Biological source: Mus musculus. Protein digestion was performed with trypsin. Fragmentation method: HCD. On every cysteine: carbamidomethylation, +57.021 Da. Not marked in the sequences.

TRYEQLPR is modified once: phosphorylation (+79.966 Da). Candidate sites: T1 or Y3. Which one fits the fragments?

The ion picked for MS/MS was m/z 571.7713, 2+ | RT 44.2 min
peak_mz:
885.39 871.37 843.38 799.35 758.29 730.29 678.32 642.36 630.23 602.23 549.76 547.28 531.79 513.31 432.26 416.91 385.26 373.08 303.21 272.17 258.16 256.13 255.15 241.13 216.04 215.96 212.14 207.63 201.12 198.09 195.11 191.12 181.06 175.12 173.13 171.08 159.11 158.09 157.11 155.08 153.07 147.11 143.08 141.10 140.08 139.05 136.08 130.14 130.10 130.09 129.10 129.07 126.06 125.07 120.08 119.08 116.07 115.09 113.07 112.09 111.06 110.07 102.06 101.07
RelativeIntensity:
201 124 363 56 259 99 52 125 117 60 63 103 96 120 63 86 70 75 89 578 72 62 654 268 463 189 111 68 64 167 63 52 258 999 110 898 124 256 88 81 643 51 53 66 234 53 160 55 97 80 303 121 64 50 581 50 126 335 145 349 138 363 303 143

Answer: Y3 (TRY(+79.97)EQLPR). What is seen for b2 at 258.16 and y6 at 885.39 fits Y3 and does not fit T1.

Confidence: 99%
Labelled peaks: y1 (175.12), y2 (272.17), y3 (385.26), y4 (513.31), y5 (642.36), y6 (885.39), b2 (258.16), b4 (630.23), b5 (758.29), b6 (871.37), y1-H2O (157.11), y1-NH3 (158.09), y2-NH3 (255.15), b2-NH3 (241.13), a4 (602.23), a5 (730.29), a6 (843.38), immonium Q (101.07), immonium E (102.06), immonium R-NH3 (112.09), immonium Y (136.08), immonium Y(ph) (216.04)